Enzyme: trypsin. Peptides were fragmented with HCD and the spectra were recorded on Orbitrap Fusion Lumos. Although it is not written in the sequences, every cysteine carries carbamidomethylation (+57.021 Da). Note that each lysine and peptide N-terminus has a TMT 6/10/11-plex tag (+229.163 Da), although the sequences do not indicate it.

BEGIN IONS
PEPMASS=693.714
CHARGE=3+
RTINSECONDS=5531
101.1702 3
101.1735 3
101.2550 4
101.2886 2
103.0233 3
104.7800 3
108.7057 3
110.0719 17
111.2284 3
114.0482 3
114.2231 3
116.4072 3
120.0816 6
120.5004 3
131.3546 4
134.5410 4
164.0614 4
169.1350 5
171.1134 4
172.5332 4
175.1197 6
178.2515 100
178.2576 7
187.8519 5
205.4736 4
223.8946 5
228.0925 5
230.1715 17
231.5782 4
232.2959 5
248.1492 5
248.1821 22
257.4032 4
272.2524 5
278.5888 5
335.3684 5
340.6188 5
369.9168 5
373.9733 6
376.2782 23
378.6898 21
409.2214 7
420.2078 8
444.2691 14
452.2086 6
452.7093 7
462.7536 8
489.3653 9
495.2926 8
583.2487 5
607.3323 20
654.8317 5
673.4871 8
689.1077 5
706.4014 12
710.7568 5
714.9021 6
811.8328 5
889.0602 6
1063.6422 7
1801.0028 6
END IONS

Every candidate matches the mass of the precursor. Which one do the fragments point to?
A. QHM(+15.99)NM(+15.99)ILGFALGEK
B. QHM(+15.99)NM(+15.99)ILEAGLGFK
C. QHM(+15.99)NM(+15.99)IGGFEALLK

QHM(+15.99)NM(+15.99)IGGFEALLK, option C.

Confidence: 99%
Fragment annotation:
376.28  y1+
489.37  y2+
673.49  y4+
1063.64  y8+
495.29  b2+
248.15  b2++
378.69  b4++
452.21  b5++
110.07  Imm-H
120.08  Imm-F
230.17  tag ion